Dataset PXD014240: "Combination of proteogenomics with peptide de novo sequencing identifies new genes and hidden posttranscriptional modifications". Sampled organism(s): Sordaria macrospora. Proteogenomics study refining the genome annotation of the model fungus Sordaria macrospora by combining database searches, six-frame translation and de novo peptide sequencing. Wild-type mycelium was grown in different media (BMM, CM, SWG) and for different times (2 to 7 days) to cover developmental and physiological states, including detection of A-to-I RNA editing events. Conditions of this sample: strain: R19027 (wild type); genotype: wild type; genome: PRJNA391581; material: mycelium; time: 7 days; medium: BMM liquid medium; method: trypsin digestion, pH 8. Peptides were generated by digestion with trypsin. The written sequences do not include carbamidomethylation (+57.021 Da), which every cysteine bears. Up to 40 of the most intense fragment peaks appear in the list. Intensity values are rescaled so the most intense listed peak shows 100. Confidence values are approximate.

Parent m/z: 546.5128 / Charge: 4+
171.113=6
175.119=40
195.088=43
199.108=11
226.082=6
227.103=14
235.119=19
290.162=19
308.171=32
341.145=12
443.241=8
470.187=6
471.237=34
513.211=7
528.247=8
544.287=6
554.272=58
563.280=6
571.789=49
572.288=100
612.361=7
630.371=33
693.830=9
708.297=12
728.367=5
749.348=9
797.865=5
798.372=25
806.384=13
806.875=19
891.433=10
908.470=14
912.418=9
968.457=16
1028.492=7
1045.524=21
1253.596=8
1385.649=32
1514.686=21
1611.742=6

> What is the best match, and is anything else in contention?
HGIYTPENEPHYDALRDR (secure, 99%)

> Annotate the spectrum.
572.288	b_5
554.272	b_5-18
571.789	y_9(2+)
195.088	b_2
175.119	y_1
471.237	b_4
630.371	y_5
1385.649	y_11
308.171	b_3
798.372	b_7
1514.686	y_12
1045.524	y_8
290.162	b_3-18
235.119	internal-PH
227.103	internal-PE
908.470	y_7
806.384	y_13(2+)
341.145	internal-PEN
199.108	internal-TP
891.433	y_7-17
912.418	b_8
749.348	y_12-17(2+)
443.241	a_4
1253.596	y_10-18
612.361	y_5-18
1028.492	y_8-17
513.211	internal-PHYD
544.287	a_5
470.187	internal-PENE
171.113	internal-GI
563.280	y_9-17(2+)
1611.742	y_13
728.367	y_6-17
797.865	y_13-17(2+)